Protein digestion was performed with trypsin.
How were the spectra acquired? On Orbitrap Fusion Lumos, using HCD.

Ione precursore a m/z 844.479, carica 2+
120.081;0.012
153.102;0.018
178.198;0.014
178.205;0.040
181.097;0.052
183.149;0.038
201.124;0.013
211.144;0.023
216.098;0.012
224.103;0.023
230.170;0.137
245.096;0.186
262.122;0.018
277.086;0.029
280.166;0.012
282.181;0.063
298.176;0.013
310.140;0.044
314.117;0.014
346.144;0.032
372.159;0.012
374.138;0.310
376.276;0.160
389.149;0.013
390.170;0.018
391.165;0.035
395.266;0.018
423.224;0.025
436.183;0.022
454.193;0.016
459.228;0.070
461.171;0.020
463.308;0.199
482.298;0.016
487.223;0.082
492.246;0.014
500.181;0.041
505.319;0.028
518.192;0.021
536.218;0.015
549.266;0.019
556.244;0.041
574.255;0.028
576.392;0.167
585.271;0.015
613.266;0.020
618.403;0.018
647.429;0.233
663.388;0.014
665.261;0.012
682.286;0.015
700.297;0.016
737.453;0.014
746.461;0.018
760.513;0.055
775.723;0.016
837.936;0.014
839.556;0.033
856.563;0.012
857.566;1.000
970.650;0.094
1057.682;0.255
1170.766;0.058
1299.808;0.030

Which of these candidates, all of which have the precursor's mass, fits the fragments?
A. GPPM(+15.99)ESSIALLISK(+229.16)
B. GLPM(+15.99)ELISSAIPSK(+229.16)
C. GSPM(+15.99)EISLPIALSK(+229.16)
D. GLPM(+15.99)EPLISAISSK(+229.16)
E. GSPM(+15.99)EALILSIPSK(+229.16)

Final answer: C, GSPM(+15.99)EISLPIALSK(+229.16). Matched ions (b and y): 3 for A, 2 for B, 12 for C, 2 for D and 6 for E.

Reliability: 99%
Peak assignments: 857.566 -> y6, 374.138 -> internal PM(+15.99)E, 1057.682 -> y8, 647.429 -> y4, 463.308 -> y2, 245.096 -> internal PM(+15.99), 576.392 -> y3, 376.276 -> y1, 230.170 -> intact tag, 970.650 -> y7, 487.223 -> internal PM(+15.99)EI, 282.181 -> internal PIA, 1170.766 -> y9, 760.513 -> y5, 500.181 -> b5-H2O, 183.149 -> internal LP-CO, 839.556 -> y6-H2O, 1299.808 -> y10, 277.086 -> internal M(+15.99)E, 574.255 -> internal PM(+15.99)EIS, 211.144 -> internal LP, 224.103 -> b3-H2O, 518.192 -> b5, 461.171 -> internal SPM(+15.99)E, 613.266 -> b6-H2O, 395.266 -> internal LPIA, 390.170 -> internal M(+15.99)EI, 700.297 -> b7-H2O, 482.298 -> internal PIALS, 454.193 -> b5-CH4SO, 389.149 -> b4, 298.176 -> internal SLP, 201.124 -> internal IS, 372.159 -> internal M(+15.99)EI-H2O, 280.166 -> internal SLP-H2O